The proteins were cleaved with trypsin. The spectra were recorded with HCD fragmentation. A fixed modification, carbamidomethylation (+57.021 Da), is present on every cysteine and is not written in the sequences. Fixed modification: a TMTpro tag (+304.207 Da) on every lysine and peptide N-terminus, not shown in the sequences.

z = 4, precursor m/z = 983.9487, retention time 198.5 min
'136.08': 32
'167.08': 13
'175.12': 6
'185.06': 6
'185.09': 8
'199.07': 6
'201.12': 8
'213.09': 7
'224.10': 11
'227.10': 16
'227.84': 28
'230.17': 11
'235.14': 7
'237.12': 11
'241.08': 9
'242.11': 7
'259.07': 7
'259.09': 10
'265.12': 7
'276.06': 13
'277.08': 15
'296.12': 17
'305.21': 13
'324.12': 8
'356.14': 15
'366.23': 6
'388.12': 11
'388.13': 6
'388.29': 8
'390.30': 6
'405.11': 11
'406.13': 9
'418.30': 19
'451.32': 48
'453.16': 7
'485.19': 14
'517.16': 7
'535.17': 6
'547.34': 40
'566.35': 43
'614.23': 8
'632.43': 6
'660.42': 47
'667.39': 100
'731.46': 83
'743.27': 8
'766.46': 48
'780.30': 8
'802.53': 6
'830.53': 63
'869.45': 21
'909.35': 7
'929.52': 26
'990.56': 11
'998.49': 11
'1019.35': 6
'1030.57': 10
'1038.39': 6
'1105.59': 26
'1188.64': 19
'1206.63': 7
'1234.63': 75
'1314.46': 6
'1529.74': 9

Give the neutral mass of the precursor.
Take the m/z, subtract 1.00728, multiply what remains by 4, and you get 3931.766 Da.

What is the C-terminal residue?
Lysine, written K.

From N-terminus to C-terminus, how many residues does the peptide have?
28 residues in total.

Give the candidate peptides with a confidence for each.
1) LELAVCDEPS[Phospho]EPEEEEEM[Oxidation]EVGTTYVTDK: very strong

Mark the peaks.
* 451.32 = y1 +K
* 566.35 = y2 +D
* 667.39 = y3 +T
* 766.46 = y4 +V
* 929.52 = y5 +Y
* 1030.57 = y6 +T
* 1188.64 = y8 +GT
* 418.30 = b1 +L
* 547.34 = b2 +E
* 660.42 = b3 +L
* 731.46 = b4 +A
* 830.53 = b5 +V
* 990.56 = b6 +C
* 1105.59 = b7 +D
* 1234.63 = b8 +E
* 1529.74 = b11-H3PO4
* 390.30 = a1
* 632.43 = a3
* 802.53 = a5
* 1206.63 = a8
* 201.12 = internal VT
* 227.10 = internal EP
* 237.12 = internal TY-CO
* 241.08 = internal EE-H2O
* 259.07 = internal EM[Oxidation]-H2O
* 259.09 = internal EE
* 265.12 = internal TY
* 276.06 = internal CD
* 277.08 = internal EM[Oxidation]
* 356.14 = internal EPE
* 388.12 = internal EEM[Oxidation]-H2O
* 388.13 = internal EEE
* 405.11 = internal CDE
* 406.13 = internal EEM[Oxidation]
* 485.19 = internal EPEE
* 535.17 = internal EEEM[Oxidation]
* 614.23 = internal PEEEE
* 743.27 = internal PEEEEE
* 136.08 = imm. Y
* 305.21 = intact tag

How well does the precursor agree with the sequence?
The error is +0.1 ppm, given a calculated m/z of 983.9486.

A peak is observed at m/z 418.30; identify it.
m/z 418.30 corresponds to b1, i.e. the first residue (L), charge 1+.

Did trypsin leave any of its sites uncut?
No, none.

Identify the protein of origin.
DNA mismatch repair protein Msh6 (MSH6, P52701), residues 191 to 218.